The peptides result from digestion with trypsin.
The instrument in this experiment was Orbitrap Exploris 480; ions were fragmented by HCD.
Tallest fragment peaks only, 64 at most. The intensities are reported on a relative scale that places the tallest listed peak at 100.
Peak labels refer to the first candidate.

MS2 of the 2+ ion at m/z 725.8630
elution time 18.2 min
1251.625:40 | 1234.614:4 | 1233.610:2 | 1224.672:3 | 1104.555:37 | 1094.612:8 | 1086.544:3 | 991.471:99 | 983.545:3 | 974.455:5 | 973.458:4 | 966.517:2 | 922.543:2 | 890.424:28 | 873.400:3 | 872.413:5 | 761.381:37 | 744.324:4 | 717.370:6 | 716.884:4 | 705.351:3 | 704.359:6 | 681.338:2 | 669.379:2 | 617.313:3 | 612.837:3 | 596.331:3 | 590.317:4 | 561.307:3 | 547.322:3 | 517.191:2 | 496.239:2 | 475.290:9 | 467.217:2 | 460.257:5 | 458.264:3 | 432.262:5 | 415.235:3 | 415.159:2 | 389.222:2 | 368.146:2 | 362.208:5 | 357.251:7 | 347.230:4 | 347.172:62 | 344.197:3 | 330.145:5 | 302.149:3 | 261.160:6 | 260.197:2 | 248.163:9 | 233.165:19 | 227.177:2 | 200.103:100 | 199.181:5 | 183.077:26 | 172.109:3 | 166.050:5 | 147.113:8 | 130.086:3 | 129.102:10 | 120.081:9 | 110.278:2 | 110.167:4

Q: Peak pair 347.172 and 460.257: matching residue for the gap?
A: The spacing comes out at 113.085. That corresponds to leucine or isoleucine (L/I), residue mass 113.084.

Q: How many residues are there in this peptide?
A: 13 residues long.

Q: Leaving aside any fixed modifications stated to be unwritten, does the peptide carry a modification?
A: Nope.

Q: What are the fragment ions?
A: y1 +K at 147.113, y2 +T at 248.163, y3 +V at 347.230, y4 +Q at 475.290, y5 +D at 590.317, y6 +N at 704.359, y7 +G at 761.381, y8 +E at 890.424, y9 +T at 991.471, y9^2+ at 496.239, y10 +I at 1104.555, y11 +F at 1251.625, b2 +AQ at 200.103, b3 +F at 347.172, b4 +I at 460.257, b5 +T at 561.307, y1-H2O at 129.102, y1-NH3 at 130.086, y4-NH3 at 458.264, y8-H2O at 872.413, y8-NH3 at 873.400, y9-H2O at 973.458, y10-H2O at 1086.544, y11-H2O at 1233.610, y11-H2O^2+ at 617.313, y12-H2O^2+ at 681.338, b2-NH3 at 183.077, b3-NH3 at 330.145, a2 at 172.109, a4 at 432.262, internal FI-CO at 233.165, internal FI at 261.160, internal FIT-H2O at 344.197, internal FIT at 362.208, internal QFI at 389.222, internal GNDQ at 415.159, imm F at 120.081, y9-H2O iso1 at 974.455

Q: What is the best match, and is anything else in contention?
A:
* AQFITEGNDQVTK, probability 99%

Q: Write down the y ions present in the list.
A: y1, y2, y3, y4, y5, y6, y7, y8, y9, y10 and y11.

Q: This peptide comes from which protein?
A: Isoleucine--tRNA ligase (ileS, Q6LX78, Methanococcus maripaludis), residues 552 to 564.

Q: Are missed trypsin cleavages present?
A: No missed sites.

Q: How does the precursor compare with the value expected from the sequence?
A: The theoretical value, m/z 725.8623, yields a relative error of +1.0 ppm.